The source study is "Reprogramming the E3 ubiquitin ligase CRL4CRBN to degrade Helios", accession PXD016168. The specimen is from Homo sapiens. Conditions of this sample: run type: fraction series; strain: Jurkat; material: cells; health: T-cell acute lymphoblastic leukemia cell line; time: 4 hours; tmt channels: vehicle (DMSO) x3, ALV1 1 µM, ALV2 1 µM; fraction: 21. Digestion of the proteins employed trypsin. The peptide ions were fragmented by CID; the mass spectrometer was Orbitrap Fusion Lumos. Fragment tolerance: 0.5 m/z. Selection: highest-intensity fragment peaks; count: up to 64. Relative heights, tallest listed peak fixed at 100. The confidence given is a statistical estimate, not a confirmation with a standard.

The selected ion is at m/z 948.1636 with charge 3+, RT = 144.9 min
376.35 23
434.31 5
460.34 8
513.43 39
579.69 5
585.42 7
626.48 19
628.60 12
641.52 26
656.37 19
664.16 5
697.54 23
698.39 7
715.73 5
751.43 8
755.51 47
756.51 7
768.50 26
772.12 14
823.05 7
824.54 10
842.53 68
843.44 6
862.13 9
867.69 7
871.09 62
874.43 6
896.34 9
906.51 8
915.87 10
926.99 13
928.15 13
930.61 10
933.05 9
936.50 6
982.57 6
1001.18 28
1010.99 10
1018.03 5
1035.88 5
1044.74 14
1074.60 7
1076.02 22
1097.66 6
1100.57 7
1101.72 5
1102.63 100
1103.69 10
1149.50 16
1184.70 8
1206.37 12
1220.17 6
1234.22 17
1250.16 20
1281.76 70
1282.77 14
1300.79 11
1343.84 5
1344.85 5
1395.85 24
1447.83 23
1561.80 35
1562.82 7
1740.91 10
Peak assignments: 376.35: y1 +K[TMT6plex], 513.43: y2 +H, 626.48: y3 +L, 697.54: y4 +A, 768.50: y5 +A, 867.69: y6 +V, 434.31: y6++, 982.57: y7 +D, 1097.66: y8 +S[Formyl], 1184.70: y9 +S, 1281.76: y10 +P, 641.52: y10++, 1395.85: y11 +N, 772.12: y12++ +F, 1740.91: y14 +PT, 871.09: y14++, 1001.18: y16++ +PY, 1044.74: y17++ +S, 1250.16: y22++, 585.42: b5, 656.37: b6 +A, 755.51: b7 +V, 842.53: b8 +S, 1102.63: b10 +PY, 1300.79: b12 +PT, 1447.83: b13 +F, 1561.80: b14 +N, 1234.22: b23++, 862.13: y14-H2O++, 824.54: b8-H2O, 1074.60: a10, 756.51: b7 13C, 843.44: b8 13C, 1103.69: b10 13C, 1562.82: b14 13C
Proposed peptide: [TMT6plex]-GGPGSAVSPYPTFNPSS[Formyl]DVAALHK[TMT6plex] (75%); or [TMT6plex]-GGPGSAVSPYPTFNPS[Formyl]SDVAALHK[TMT6plex] (10%)
Localization is not certain.
From protein: Annexin A1 (ANXA1, P04083)
Location: 30-53
Precursor neutral mass: 2841.469 Da